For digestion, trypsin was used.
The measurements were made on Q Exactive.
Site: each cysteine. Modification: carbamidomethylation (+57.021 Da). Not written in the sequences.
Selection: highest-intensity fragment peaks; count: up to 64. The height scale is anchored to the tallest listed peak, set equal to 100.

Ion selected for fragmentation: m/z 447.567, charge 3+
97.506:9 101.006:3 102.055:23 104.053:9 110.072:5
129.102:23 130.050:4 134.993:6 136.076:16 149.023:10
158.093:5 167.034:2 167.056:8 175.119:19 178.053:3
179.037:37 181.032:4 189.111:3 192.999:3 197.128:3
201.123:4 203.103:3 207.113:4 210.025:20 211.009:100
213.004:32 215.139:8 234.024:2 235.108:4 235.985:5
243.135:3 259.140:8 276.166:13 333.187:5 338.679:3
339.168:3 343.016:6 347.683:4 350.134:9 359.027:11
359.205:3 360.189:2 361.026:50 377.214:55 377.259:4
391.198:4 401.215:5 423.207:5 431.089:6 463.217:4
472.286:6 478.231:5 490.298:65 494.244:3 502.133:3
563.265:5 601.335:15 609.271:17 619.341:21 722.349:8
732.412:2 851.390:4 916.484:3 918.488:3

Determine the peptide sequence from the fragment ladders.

The 3+ precursor at m/z 447.567 corresponds to a neutral mass of 1339.679 Da.

y ions: C-terminus first, starting mass water plus a proton (19.018):
y1 175.119: +156.101 = R
y2 276.166: +101.047 = T
y3 377.214: +101.048 = T
y4 490.298: +113.084 = L/I
y5 619.341: +129.043 = E
y(n) 918.488: +299.147 = a mass that would fit L/I + W
Spacing between the final y ion and MH+: 422.20 = unidentified residues

Take a proton (1.007) as the start and read the b series from the N-terminus:
b(n) 423.207: +422.200 = unidentified residues
b(n) 494.244: +71.037 = A
b(n) 609.271: +115.027 = D
b(n) 722.349: +113.078 = L/I
b(n) 851.390: +129.041 = E

Reading, N- to C-terminus: [422.200]ADLELTTR (unresolved stretches are given as masses). L is written for L/I.

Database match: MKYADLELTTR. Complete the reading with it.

422.200 Da is MKY, whose residues add up to 422.199.
Its calculated mass is 1339.681 Da, and the precursor gives 1339.679.

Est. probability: 99%
Peak annotations: imm. E (102.055) | imm. M (104.053) | imm. Y (136.076) | y1-NH3 (158.093) | y1 (175.119) | y3 2+ (189.111) | b3-H2O 2+ (203.103) | y2-NH3 (259.140) | y2 (276.166) | int. YAD (350.134) | y3-H2O (359.205) | y3-NH3 (360.189) | y3 (377.214) | b3 (423.207) | int. YADL (463.217) | y4-H2O (472.286) | int. KYAD (478.231) | y4 (490.298) | b4 (494.244) | y5-H2O (601.335) | b5 (609.271) | y5 (619.341) | b6 (722.349) | b7 (851.390) | y8 (918.488)